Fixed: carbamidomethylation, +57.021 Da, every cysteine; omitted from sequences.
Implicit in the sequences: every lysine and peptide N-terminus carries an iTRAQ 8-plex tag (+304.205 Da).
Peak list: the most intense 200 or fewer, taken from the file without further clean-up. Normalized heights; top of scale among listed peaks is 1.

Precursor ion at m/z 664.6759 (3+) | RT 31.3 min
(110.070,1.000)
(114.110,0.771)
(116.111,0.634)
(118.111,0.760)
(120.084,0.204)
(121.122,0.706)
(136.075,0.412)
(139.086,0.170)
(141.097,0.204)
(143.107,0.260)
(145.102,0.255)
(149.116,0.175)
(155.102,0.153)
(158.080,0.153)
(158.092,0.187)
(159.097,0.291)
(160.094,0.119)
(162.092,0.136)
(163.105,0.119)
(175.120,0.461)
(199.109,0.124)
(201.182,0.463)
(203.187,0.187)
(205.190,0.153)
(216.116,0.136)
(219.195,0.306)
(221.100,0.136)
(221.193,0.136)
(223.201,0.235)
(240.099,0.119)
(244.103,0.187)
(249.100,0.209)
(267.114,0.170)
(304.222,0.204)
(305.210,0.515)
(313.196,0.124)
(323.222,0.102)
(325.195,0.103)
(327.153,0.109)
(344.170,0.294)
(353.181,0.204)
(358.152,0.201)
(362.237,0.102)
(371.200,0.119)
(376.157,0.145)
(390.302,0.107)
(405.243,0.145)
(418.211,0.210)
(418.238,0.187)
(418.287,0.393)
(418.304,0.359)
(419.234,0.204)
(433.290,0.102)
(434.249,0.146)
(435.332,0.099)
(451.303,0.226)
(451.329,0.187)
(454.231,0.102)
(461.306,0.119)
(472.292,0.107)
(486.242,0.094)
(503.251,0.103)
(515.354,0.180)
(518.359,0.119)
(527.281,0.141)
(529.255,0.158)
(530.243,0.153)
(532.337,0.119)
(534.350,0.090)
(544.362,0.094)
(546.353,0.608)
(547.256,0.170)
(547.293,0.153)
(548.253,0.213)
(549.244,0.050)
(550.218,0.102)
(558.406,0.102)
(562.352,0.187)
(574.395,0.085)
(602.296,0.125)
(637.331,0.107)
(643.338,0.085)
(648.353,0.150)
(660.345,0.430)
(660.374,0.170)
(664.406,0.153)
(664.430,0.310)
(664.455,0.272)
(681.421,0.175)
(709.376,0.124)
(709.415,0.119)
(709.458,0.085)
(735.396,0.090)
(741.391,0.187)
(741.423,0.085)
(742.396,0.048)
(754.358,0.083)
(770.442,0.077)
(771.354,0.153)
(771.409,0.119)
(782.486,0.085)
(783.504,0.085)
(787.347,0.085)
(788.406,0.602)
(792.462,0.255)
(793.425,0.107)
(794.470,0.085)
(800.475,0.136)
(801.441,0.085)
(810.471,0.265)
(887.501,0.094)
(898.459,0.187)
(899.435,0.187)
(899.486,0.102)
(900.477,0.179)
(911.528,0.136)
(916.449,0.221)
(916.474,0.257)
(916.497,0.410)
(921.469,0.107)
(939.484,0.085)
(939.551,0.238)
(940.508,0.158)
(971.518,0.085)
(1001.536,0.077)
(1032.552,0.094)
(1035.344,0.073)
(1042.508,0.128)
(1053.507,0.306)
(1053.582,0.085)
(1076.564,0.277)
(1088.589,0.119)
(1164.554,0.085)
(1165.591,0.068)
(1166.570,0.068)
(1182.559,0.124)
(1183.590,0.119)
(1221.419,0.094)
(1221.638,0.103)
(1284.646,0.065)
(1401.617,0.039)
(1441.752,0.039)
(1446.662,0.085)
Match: LQYTEHQQLEGWR
Est. probability: 0.99
Modified residues: only the fixed ones | Calculated monoisotopic mass: 1991.0168 Da | Matched intensity: 41% | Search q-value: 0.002 | Neutral mass: 1991.006 Da | Stretches of unproven order: G11-W12
Fragment matches:
- y(1), 175.120
- y(3), 418.211
- y(4), 547.256
- y(5), 660.345
- y(6), 788.406
- y(7), 916.474
- y(8), 1053.507
- y(9), 1182.559
- y(11), 1446.662
- b(1), 418.304
- b(2), 546.353
- b(3), 709.415
- b(4), 810.471
- b(6), 1076.564
- y(1)-NH3, 158.092
- y(2)-NH3, 344.170
- y(4)-H2O, 529.255
- y(4)-NH3, 530.243
- y(7)-H2O, 898.459
- y(7)-NH3, 899.435
- y(9)-H2O, 1164.554
- b(4)-H2O, 792.462
- b(4)-NH3, 793.425
- a(1), 390.302
- a(2), 518.359
- a(3), 681.421
- immonium H, 110.070
- immonium Y, 136.075
- whole tag, 305.210
- reporter ion, 114.110
- reporter ion, 116.111
- reporter ion, 118.111
- reporter ion, 121.122

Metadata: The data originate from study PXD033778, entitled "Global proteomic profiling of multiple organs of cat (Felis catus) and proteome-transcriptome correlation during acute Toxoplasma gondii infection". Derived from Felis catus. Sample details: time: 7 days post-infection. Enzyme used for proteolysis: trypsin. Tandem mass spectra were obtained on TripleTOF 5600.